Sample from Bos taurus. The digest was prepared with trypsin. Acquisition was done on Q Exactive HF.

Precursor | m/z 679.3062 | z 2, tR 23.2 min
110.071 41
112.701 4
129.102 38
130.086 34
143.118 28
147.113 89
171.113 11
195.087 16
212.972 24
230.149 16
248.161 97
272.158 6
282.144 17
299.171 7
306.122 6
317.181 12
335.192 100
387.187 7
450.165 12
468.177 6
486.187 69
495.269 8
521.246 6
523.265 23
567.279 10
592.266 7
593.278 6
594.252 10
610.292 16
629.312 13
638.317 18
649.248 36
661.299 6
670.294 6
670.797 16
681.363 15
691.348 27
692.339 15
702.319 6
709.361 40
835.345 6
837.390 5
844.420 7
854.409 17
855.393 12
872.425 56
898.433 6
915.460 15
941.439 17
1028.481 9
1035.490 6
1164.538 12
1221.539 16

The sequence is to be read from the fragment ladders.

The precursor at m/z 679.3062, charge 2+, has a neutral mass of 1356.598 Da.

y ions: C-terminus first, starting mass water plus a proton (19.018):
y1 147.113: +128.095 = K
y2 248.161: +101.048 = T
y3 335.192: +87.031 = S
y4 486.187: +150.995 = C(+47.98)
y5 649.248: +163.061 = Y
y ion 835.345: +186.097 = a gap, perhaps W, or S + V
MH+ - last y ion: 522.26 = unidentified residues

b ladder, starting at 1.007 for a proton, read from the N-terminus:
b2 171.113: +170.106 = a gap, perhaps A + V, or G + L/I
b3 272.158: +101.045 = T
b5 523.265: +251.107 = a gap, perhaps H + N
b6 610.292: +87.027 = S
b7 709.361: +99.069 = V
b8 872.425: +163.064 = Y

Reading, N- to C-terminus: (170.106 Da)T(251.107 Da)SVYC[+47.9847]STK (unresolved stretches are given as masses).

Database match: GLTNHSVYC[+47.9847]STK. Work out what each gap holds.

170.106: GL, 170.106 by calculation
251.107: NH, 251.102 by calculation
Whole peptide: calculated 1356.598 Da, measured 1356.598.

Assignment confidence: 90%
Assignments: 335.19 [y3], 248.16 [y2], 147.11 [y1], 486.19 [y4], 872.43 [b8], 110.07 [imm(H)], 709.36 [b7], 129.10 [y1-H2O], 649.25 [y5], 130.09 [y1-NH3], 143.12 [a2], 691.35 [b7-H2O], 523.27 [b5], 854.41 [b8-H2O], 230.15 [y2-H2O], 670.80 [parent-NH3++], 610.29 [b6], 692.34 [b7-NH3], 681.36 [a7], 855.39 [b8-NH3], 317.18 [y3-H2O], 171.11 [b2], 594.25 [y10++], 495.27 [a5], 468.18 [y4-H2O], 835.35 [y7], 272.16 [b3], 670.29 [parent-H2O++]